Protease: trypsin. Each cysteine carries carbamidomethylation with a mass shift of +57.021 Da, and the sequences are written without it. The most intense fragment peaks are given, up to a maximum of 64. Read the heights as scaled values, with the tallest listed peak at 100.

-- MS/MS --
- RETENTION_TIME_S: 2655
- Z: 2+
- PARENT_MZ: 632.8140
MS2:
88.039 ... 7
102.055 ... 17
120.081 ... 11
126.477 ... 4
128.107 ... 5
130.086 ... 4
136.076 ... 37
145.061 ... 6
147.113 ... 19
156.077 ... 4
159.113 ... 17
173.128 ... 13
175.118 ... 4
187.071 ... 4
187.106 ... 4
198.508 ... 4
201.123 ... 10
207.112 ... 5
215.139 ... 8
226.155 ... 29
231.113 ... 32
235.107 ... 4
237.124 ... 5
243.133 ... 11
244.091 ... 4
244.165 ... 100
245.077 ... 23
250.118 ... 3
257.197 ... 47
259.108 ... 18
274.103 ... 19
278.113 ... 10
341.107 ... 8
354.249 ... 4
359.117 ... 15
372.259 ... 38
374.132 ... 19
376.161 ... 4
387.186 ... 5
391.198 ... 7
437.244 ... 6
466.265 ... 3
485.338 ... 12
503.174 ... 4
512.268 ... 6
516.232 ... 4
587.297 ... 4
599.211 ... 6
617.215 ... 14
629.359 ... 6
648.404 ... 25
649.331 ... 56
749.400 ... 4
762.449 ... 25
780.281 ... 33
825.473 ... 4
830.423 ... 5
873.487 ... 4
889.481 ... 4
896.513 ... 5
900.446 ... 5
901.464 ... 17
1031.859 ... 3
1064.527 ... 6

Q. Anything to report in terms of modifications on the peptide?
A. Yes, namely cyclisation to pyroglutamate on the N-terminus.

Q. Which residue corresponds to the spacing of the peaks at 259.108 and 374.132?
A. The spacing of 115.024 matches aspartate (D), whose residue mass is 115.027.

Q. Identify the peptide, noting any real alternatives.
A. [-17.0265]-QFDENYIKPK - 99%

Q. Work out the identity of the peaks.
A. 147.113 = y1, 244.165 = y2, 372.259 = y3, 485.338 = y4, 648.404 = y5, 762.449 = y6, 259.108 = b2, 374.132 = b3, 503.174 = b4, 617.215 = b5, 780.281 = b6, 130.086 = y1-NH3, 226.155 = y2-H2O, 354.249 = y3-H2O, 873.487 = y7-H2O, 437.244 = y7-H2O(2+), 599.211 = b5-H2O, 231.113 = a2, 244.091 = int EN, 245.077 = int DE, 250.118 = int NY-CO, 278.113 = int NY, 341.107 = int DEN-H2O, 359.117 = int DEN, 391.198 = int NYI, 88.039 = imm(D), 102.055 = imm(E), 120.081 = imm(F), 136.076 = imm(Y)

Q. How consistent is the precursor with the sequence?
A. We calculate m/z 632.8141, so the error is -0.1 ppm.

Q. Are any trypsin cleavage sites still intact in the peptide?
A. Missed sites: 0.

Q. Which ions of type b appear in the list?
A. b2, b3, b4, b5 and b6.